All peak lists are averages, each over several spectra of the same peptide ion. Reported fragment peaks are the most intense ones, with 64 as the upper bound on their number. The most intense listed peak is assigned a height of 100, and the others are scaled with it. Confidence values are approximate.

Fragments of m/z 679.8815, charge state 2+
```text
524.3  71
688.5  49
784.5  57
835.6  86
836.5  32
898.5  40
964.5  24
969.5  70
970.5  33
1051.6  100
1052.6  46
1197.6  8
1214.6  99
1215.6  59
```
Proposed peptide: [iTRAQ4plex]-YSEFLNAVK[iTRAQ4plex] [99%]
Formula: C58[13C]6H99N13[15N]2O17; Calculated mass: 1357.7485 Da; Explained intensity: 78%; Order not fixed by the main ion series: V8-K9
Ions assigned:
1051.6,y8
835.6,y6
524.3,b3
969.5,b7
784.5,b5
688.5,y5
1052.6,y8 13C
898.5,b6
970.5,b7 13C
836.5,y6 13C
964.5,y7

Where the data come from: Organism: Arabidopsis thaliana. The fragments were produced by CID. Expect fragment mass errors of up to 0.5 m/z.